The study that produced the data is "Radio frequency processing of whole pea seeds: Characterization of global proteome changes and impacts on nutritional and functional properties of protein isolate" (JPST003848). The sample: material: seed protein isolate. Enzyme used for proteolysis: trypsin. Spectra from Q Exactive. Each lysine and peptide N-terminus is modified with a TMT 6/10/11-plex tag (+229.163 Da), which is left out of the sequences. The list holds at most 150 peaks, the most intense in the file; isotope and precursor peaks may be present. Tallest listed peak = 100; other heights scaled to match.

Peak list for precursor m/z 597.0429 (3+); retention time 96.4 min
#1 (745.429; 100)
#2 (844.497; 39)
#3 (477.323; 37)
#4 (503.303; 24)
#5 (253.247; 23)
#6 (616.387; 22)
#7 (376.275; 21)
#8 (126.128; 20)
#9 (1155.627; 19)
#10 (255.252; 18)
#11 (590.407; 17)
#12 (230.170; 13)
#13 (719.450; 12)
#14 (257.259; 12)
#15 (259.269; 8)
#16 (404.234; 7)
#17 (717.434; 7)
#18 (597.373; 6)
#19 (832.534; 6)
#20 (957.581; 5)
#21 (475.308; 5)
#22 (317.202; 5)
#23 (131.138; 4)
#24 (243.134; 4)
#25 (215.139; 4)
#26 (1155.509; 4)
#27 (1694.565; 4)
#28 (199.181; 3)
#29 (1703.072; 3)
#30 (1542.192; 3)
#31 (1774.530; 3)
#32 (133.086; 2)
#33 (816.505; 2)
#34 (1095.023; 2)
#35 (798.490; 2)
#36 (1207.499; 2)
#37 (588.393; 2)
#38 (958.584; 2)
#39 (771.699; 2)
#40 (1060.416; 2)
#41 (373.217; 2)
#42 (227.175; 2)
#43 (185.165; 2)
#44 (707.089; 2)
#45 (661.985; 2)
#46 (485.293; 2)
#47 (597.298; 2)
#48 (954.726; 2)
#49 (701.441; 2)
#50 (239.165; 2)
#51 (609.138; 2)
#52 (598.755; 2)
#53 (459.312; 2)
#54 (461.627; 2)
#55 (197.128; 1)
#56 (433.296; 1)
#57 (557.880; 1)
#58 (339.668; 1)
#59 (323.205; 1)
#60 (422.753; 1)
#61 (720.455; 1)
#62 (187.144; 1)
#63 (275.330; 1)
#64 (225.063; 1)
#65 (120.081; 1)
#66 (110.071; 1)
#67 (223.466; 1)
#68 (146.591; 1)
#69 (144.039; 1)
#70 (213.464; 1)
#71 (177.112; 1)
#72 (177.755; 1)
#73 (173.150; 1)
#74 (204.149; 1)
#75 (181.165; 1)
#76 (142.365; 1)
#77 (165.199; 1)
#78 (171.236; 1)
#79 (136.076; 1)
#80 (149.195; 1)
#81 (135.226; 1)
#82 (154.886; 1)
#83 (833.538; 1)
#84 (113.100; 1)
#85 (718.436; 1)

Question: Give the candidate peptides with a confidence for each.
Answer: SSVLEVLLEITK
Match probability: 99%

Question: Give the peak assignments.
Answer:
mz,ion
126.128,reporter
131.138,reporter
187.144,internal-IT-CO
197.128,internal-IT-H2O
199.181,internal-LL-CO
215.139,internal-IT
227.175,internal-LL
230.170,intact tag
239.165,y2^2
243.134,internal-LE
317.202,b1
376.275,y1
404.234,b2
459.312,y2-H2O
475.308,a3
477.323,y2
485.293,b3-H2O
503.303,b3
588.393,a4
590.407,y3
616.387,b4
701.441,y4-H2O
717.434,a5
718.436,a5 13C
719.450,y4
720.455,y4 13C
745.429,b5
816.505,a6
832.534,y5
833.538,y5 13C
844.497,b6
957.581,b7
958.584,b7 13C